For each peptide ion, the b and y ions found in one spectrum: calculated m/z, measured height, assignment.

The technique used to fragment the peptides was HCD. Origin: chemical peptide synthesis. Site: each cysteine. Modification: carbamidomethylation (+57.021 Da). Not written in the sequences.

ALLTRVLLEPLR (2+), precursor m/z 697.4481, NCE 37
(175.119,100%) "y1";(185.128,34%) "b2";(288.203,3%) "y2";
(298.213,9%) "b3";(327.719,2%) "b6++";(384.261,2%) "b7++";
(385.256,98%) "y3";(399.260,4%) "b4";(498.322,3%) "y8++";
(505.324,1%) "b9++";(514.298,14%) "y4";(548.846,5%) "y9++";
(555.361,16%) "b5";(605.388,5%) "y10++";(627.382,19%) "y5";
(654.430,7%) "b6";(661.930,1%) "y11++";(740.466,28%) "y6";
(767.514,14%) "b7";(839.535,33%) "y7";(880.598,20%) "b8";
(1009.640,81%) "b9";(1106.693,1%) "b10";(1219.777,12%) "b11"

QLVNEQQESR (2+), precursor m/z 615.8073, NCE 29
(175.119,7%) "y1";(242.150,32%) "b2";(262.151,23%) "y2";
(341.218,17%) "b3";(391.194,15%) "y3";(445.702,8%) "y7++";
(495.236,5%) "y8++";(519.252,23%) "y4";(584.304,3%) "b5";
(647.311,37%) "y5";(776.353,32%) "y6";(890.396,100%) "y7";
(989.465,87%) "y8";(1102.549,8%) "y9"

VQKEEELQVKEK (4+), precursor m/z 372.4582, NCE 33
(147.113,39%) "y1";(202.629,1%) "y3++";(228.134,17%) "b2";
(252.163,7%) "y4++";(276.155,83%) "y2";(316.192,4%) "y5++";
(356.229,4%) "b3";(372.182,5%) "b6++";(372.734,16%) "y6++";
(404.250,95%) "y3";(420.566,2%) "y10+++";(437.256,5%) "y7++";
(485.272,13%) "b4";(501.777,4%) "y8++";(503.319,100%) "y4";
(566.298,8%) "y9++";(630.346,5%) "y10++";(631.377,46%) "y5";
(743.357,2%) "b6";(744.461,16%) "y6";(856.441,5%) "b7";
(873.504,6%) "y7";(1002.547,2%) "y8"

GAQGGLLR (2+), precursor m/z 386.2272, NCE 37
(129.066,37%) "b2";(175.119,75%) "y1";(257.124,3%) "b3";
(288.203,52%) "y2";(401.287,11%) "y3";(458.309,31%) "y4";
(515.330,100%) "y5";(643.389,22%) "y6"

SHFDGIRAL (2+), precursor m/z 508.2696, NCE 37
(132.102,2%) "y1";(203.139,1%) "y2";(225.098,100%) "b2";
(359.240,4%) "y3";(372.167,9%) "b3";(407.204,2%) "b7++";
(464.754,13%) "y8++";(472.324,2%) "y4";(487.194,2%) "b4";
(529.346,79%) "y5";(544.215,2%) "b5";(644.373,34%) "y6";
(791.441,82%) "y7"

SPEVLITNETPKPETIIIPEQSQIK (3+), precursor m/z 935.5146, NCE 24
(147.113,3%) "y1";(185.092,7%) "b2";(260.197,2%) "y2";
(314.135,27%) "b3";(413.203,33%) "b4";(415.224,16%) "y7++";
(471.766,4%) "y8++";(526.287,39%) "b5";(528.308,2%) "y9++";
(603.346,3%) "y5";(639.371,24%) "b6";(732.389,2%) "y6";
(740.419,9%) "b7";(748.422,6%) "y13++";(768.401,2%) "b14++";
(812.469,3%) "y14++";(818.925,4%) "b15++";(829.441,100%) "y7";
(854.462,2%) "b8";(860.996,25%) "y15++";(875.467,13%) "b16++";
(911.520,15%) "y16++";(932.009,17%) "b17++";(942.525,30%) "y8";
(976.041,4%) "y17++";(983.504,7%) "b9";(988.551,16%) "b18++";
(1033.062,20%) "y18++";(1055.609,19%) "y9";(1083.586,54%) "y19++";
(1140.128,45%) "y20++";(1168.694,3%) "y10";(1196.670,45%) "y21++";
(1246.205,10%) "y22++";(1269.741,2%) "y11";(1309.700,2%) "b12";
(1310.726,8%) "y23++";(1495.837,8%) "y13";(1863.011,2%) "b17"